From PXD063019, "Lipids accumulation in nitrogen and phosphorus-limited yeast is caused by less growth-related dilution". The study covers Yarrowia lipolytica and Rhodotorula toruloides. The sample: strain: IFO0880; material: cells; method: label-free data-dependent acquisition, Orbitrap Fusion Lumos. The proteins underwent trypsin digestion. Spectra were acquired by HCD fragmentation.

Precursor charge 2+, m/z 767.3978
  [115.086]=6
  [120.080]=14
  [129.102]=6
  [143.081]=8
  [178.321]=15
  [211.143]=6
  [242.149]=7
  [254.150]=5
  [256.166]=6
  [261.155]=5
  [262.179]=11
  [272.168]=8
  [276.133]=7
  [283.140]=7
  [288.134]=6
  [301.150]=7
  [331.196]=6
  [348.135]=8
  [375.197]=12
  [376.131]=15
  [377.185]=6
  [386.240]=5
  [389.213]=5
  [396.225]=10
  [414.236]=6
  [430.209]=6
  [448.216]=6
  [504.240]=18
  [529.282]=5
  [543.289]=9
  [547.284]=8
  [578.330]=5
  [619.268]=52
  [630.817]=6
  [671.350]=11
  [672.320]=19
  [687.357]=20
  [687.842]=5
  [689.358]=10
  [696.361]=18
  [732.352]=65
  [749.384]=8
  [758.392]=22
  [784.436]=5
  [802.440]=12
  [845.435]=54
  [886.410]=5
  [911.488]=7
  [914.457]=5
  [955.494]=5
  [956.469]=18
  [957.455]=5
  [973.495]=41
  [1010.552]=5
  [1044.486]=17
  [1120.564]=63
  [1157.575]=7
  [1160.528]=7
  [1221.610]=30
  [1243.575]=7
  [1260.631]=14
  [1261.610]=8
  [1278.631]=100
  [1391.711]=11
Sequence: AAIGTFQIIDENNK (confidence 99%)
PTMs: none; Calculated monoisotopic mass: 1532.7835 Da; Intensity explained: 75%; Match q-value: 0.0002; Stretches of unproven order: N13-K14
Interpreted peaks: 115.086 a(2), 120.080 immonium F, 129.102 y(1)-H2O, 143.081 b(2), 242.149 int(QI), 256.166 b(3), 261.155 y(2), 276.133 int(FQ), 375.197 y(3), 377.185 int(TFQ), 386.240 a(5), 396.225 b(5)-H2O, 414.236 b(5), 504.240 y(4), 543.289 b(6)-H2O, 619.268 y(5), 630.817 y(11)-H2O 2+, 671.350 b(7)-H2O, 687.357 y(12)-H2O 2+, 687.842 y(12)-NH3 2+, 689.358 b(7), 696.361 y(12) 2+, 732.352 y(6), 758.392 parent-H2O 2+, 784.436 b(8)-H2O, 802.440 b(8), 845.435 y(7), 956.469 y(8)-NH3, 973.495 y(8), 1120.564 y(9), 1221.610 y(10), 1260.631 y(11)-H2O, 1261.610 y(11)-NH3, 1278.631 y(11), 1391.711 y(12)
Likely also present: FC(nem)ISADVPEDPSK [z=2] - 331.196 y(3), 376.131 b(2), 672.320 y(6), 886.410 y(8), 957.455 y(9), 1044.486 y(10), 1157.575 y(11)